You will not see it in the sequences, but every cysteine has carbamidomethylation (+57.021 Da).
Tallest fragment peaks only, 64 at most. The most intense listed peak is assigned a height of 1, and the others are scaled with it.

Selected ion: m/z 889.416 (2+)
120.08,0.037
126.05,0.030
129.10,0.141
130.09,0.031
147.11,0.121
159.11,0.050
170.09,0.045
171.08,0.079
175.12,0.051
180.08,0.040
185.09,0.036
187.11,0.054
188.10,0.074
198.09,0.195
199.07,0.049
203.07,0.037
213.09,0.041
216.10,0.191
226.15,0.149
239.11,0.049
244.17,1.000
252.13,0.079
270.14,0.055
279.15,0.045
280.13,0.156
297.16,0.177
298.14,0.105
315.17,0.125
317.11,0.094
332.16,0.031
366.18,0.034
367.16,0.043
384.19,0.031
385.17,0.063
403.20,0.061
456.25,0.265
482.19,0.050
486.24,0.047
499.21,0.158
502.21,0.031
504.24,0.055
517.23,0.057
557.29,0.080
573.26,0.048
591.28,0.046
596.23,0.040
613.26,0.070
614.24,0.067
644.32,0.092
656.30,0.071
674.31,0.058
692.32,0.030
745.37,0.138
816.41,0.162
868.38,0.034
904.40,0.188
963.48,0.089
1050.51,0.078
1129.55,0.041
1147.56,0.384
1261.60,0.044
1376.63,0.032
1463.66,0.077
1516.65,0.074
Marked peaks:
y2 244.17
y11 1147.56
y4 456.25
b2-H2O 198.09
b2 216.10
b3-H2O 297.16
y8 816.41
b5-H2O 499.21
y2-H2O 226.15
y1-H2O 129.10
y7 745.37
b3 315.17
y1 147.11
b3-NH3 298.14
internal-SDN 317.11
y6 644.32
y9 963.48
y5 557.29
y10 1050.51
y14 1463.66
a2 188.10
b15-H2O 1516.65
b6-H2O 613.26
b6-NH3 614.24
b4-NH3 385.17
internal-PSFA 403.20
b5 517.23
internal-PSFAT 504.24
internal-SV 187.11
internal-SV-CO 159.11
b2-NH3 199.07
internal-PSFATS 591.28
y12 1261.60
y11-H2O 1129.55
internal-PD 213.09
internal-SD 203.07
Imm-F 120.08
internal-PS 185.09
y13 1376.63
y1-NH3 130.09
b4-H2O 384.19
internal-PSF 332.16
Proposed peptides:
- QSVSDNPSFATSTPDPK, confident
Modified residues: none; Chemical formula: C75H116N20O30; Calculated monoisotopic mass: 1776.8166 Da; Intensity explained: 79%; Bond coverage: 14 of 16; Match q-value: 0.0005; Protein's organism: Spodoptera frugiperda; Precursor neutral mass: 1776.817 Da

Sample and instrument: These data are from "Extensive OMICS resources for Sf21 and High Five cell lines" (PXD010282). Species listed for the study: Spodoptera frugiperda and Trichoplusia ni. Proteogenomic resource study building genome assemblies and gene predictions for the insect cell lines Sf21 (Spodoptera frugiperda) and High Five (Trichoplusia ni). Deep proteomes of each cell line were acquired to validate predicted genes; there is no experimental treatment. Sample details: strain: Sf21; material: cells; extract: tryptic peptides, high pH reversed-phase prefractionated; method: MaxQuant Andromeda peak list, HCD FTMS. The protease used was trypsin. Peaks come from MaxQuant's processed lists, in which most multiply charged fragments are given as 1+.